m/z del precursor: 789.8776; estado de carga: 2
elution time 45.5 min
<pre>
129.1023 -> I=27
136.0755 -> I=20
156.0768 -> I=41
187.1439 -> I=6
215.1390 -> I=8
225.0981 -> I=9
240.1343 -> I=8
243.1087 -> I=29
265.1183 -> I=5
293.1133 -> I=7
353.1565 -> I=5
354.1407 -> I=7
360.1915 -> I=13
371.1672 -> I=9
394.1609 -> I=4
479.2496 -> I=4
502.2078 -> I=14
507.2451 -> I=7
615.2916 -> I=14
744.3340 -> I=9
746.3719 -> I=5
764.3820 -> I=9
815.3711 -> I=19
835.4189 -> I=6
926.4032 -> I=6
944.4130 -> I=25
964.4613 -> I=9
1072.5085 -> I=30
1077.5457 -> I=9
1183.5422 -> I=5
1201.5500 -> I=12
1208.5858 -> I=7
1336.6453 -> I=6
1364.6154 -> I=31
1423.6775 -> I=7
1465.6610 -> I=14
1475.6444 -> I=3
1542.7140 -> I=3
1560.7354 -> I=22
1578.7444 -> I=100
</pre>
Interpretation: LTYEKEAELMQSH, 99%
Formula: C68H107N17O24S
Theoretical neutral mass: 1577.7396 Da
Organism: Homo sapiens
Measured neutral mass: 1577.741 Da
Peak labels: parent = 1578.7444, y1 = 156.0768, y11 = 1364.6154, y9 = 1072.5085, y2 = 243.1087, y8 = 944.4130, imm(Y) = 136.0755, y7 = 815.3711, y4 = 502.2078, y12 = 1465.6610, y5 = 615.2916, b3-H2O = 360.1915, y10 = 1201.5500, y2-H2O = 225.0981, b6 = 764.3820, y6 = 744.3340, y3 = 371.1672, b8 = 964.4613, b9 = 1077.5457, b2 = 215.1390, b12 = 1423.6775, b10 = 1208.5858, y3-NH3 = 354.1407, b4 = 507.2451, YE internal = 293.1133, y8-H2O = 926.4032, b11 = 1336.6453, b7 = 835.4189, a2 = 187.1439, y10-H2O = 1183.5422, b6-H2O = 746.3719, y3-H2O = 353.1565, TY internal = 265.1183, TYE internal = 394.1609, a4 = 479.2496

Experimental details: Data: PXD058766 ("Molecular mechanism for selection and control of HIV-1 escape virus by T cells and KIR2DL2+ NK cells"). Species listed for the study: Homo sapiens and Human immunodeficiency virus 1. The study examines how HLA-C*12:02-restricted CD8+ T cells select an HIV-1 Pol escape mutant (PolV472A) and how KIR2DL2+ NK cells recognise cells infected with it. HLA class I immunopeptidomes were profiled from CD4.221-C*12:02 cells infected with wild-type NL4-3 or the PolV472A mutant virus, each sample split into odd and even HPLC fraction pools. No enzymatic digestion preceded the measurement of these peptides. MS instrument: Q Exactive HF.